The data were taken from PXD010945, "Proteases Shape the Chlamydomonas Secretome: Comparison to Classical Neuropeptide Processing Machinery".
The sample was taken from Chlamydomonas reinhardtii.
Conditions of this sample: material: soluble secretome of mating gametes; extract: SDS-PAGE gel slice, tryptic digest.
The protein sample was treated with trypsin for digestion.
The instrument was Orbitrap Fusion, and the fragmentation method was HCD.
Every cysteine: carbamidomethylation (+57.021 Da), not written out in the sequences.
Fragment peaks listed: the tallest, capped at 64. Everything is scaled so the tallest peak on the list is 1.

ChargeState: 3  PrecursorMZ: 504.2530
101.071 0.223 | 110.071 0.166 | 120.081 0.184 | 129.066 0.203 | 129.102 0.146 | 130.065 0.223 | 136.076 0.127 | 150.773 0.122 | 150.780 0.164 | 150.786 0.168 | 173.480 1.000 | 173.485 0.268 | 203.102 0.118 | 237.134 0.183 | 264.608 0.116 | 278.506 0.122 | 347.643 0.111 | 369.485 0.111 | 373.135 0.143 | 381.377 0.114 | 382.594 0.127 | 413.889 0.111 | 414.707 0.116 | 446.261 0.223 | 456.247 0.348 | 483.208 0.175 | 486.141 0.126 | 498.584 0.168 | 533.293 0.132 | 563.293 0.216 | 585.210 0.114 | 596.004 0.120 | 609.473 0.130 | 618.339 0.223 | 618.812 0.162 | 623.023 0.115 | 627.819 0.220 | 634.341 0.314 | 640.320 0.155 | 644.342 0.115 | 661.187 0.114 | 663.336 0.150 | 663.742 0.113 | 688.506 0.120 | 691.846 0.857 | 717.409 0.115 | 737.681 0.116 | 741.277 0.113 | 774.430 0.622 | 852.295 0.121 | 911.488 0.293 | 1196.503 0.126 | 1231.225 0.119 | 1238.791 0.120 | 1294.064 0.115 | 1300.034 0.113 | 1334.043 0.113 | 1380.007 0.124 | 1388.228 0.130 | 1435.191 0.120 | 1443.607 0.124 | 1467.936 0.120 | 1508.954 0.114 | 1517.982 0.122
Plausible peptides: {"GAGAEDVHGVIVCAR": "99%"}
Elemental formula: C62H103N21O21S; Precursor mass error: +0.9 ppm; Matched intensity: 34%; Bonds covered: 8 of 14; Source protein: Uncharacterized protein (CHLRE_06g278261v5, A8J8V1); Taxon: Chlamydomonas reinhardtii
Matched peaks:
101.071 0.223 <a_2> | 110.071 0.166 <imm. H> | 120.081 0.184 <?> | 129.066 0.203 <b_2> | 129.102 0.146 <?> | 130.065 0.223 <?> | 136.076 0.127 <?> | 150.773 0.122 <?> | 150.780 0.164 <?> | 150.786 0.168 <?> | 173.480 1.000 <?> | 173.485 0.268 <?> | 203.102 0.118 <?> | 237.134 0.183 <?> | 264.608 0.116 <?> | 278.506 0.122 <?> | 347.643 0.111 <?> | 369.485 0.111 <?> | 373.135 0.143 <int GAED> | 381.377 0.114 <?> | 382.594 0.127 <?> | 413.889 0.111 <?> | 414.707 0.116 <?> | 446.261 0.223 <?> | 456.247 0.348 <y_8^2> | 483.208 0.175 <?> | 486.141 0.126 <?> | 498.584 0.168 <?> | 533.293 0.132 <?> | 563.293 0.216 <y_10^2> | 585.210 0.114 <?> | 596.004 0.120 <?> | 609.473 0.130 <?> | 618.339 0.223 <y_5> | 618.812 0.162 <y_11-H2O^2> | 623.023 0.115 <?> | 627.819 0.220 <y_11^2> | 634.341 0.314 <?> | 640.320 0.155 <?> | 644.342 0.115 <?> | 661.187 0.114 <?> | 663.336 0.150 <y_12^2> | 663.742 0.113 <?> | 688.506 0.120 <?> | 691.846 0.857 <y_13^2> | 717.409 0.115 <y_6> | 737.681 0.116 <?> | 741.277 0.113 <?> | 774.430 0.622 <y_7> | 852.295 0.121 <?> | 911.488 0.293 <y_8> | 1196.503 0.126 <?> | 1231.225 0.119 <?> | 1238.791 0.120 <?> | 1294.064 0.115 <?> | 1300.034 0.113 <?> | 1334.043 0.113 <?> | 1380.007 0.124 <?> | 1388.228 0.130 <?> | 1435.191 0.120 <?> | 1443.607 0.124 <?> | 1467.936 0.120 <?> | 1508.954 0.114 <?> | 1517.982 0.122 <?>